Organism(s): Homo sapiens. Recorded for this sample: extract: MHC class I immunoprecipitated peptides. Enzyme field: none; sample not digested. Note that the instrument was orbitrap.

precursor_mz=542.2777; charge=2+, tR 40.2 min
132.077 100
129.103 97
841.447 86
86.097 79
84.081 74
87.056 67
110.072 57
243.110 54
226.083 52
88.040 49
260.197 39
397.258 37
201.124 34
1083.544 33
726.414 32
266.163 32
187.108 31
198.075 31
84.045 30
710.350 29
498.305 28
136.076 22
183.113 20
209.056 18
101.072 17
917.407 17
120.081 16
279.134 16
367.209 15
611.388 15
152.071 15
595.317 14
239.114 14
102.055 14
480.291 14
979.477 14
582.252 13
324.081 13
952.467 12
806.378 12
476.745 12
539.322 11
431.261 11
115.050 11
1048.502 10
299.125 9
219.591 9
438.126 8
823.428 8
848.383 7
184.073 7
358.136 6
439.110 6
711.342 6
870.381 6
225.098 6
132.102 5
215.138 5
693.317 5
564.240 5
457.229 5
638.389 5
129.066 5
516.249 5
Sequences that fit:
#1 NQDDLTHKL	0.99
Mods: none
Molecular formula: C45H74N14O17
Calculated monoisotopic mass: 1082.5356 Da
Mass error: +4.8 ppm
Share of listed intensity explained: 53%
Backbone bonds with an ion: 7 of 8
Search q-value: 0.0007
Species: Homo sapiens
Order not fixed by the main ion series: N1-Q2
Labelled peaks: Imm-Q-NH3 84.045 | Imm-K-NH3 84.081 | Imm-L/I 86.097 | a1 87.056 | Imm-D 88.040 | Imm-Q 101.072 | Imm-H 110.072 | y1 132.102 | b2-H2O 225.098 | b2-NH3 226.083 | b2 243.110 | y2 260.197 | b3 358.136 | int(THK) 367.209 | y3 397.258 | y8-NH3^2+ 476.745 | y4-H2O 480.291 | y4 498.305 | y5 611.388 | y6 726.414 | y7-H2O 823.428 | y7 841.447 | parent 1083.544